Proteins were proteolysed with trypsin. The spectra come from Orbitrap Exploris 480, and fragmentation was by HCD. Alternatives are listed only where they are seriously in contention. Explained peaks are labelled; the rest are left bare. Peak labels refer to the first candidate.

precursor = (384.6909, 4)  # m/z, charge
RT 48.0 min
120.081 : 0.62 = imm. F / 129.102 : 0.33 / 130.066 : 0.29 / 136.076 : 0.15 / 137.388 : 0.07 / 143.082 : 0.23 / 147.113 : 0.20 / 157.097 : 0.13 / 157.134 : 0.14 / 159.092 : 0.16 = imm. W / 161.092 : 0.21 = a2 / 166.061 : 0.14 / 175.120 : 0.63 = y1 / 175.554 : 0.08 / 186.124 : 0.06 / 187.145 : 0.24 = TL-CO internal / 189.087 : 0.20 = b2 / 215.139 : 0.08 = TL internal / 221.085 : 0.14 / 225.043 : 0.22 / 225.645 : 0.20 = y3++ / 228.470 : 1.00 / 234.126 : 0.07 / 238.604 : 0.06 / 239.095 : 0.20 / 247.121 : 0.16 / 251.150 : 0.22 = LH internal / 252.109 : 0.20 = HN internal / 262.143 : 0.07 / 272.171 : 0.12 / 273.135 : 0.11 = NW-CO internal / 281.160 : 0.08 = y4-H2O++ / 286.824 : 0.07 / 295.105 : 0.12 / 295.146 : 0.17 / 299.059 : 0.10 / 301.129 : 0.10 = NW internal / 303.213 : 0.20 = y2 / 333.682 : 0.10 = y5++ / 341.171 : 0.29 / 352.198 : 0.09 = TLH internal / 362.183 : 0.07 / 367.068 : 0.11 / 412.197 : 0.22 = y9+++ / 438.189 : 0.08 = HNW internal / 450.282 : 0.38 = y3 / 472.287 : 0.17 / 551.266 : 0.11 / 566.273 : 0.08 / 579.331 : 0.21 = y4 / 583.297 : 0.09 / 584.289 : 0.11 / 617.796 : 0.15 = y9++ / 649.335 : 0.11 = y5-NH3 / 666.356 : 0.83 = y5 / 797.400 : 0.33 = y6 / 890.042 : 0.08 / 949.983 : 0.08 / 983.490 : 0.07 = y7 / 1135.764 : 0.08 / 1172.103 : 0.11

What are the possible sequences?
* STLHNWMSEFKR (prob. 99%)

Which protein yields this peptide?
SWI/SNF-related matrix-associated actin-dependent regulator of chromatin subfamily A member 5 (SMARCA5, O60264), residues 239 to 250.

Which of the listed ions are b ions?
b2.

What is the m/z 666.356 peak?
m/z 666.356 represents y5, namely the last 5 residues (SEFKR), charge 1+.

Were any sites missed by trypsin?
Uncut after K11; total 1.